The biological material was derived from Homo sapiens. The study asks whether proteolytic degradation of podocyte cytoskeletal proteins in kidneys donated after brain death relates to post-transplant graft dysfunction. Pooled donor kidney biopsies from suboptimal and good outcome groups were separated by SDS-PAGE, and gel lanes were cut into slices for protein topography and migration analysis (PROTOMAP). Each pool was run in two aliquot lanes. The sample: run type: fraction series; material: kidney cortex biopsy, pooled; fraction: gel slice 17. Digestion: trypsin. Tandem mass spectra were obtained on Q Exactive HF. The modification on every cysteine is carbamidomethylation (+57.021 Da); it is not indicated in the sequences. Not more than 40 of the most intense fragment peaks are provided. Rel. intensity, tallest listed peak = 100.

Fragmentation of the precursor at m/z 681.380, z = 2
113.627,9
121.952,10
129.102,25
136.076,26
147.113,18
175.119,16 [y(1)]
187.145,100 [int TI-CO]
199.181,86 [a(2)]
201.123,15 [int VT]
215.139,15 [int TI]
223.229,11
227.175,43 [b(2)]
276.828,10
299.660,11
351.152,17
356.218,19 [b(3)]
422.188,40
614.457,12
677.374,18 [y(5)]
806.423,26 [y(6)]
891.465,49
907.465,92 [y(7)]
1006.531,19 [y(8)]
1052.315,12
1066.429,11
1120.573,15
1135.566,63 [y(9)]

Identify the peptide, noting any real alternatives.
LIEVTETICKR
Certainty: 99%
Competing matches: none in contention

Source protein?
Protein canopy homolog 3 (CNPY3, Q9BT09), residues 96 to 106.

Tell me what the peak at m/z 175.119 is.
That peak, m/z 175.119, is y(1): the last residue (R), charge 1+.

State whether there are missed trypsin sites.
No cut occurred after K10, so the count is 1.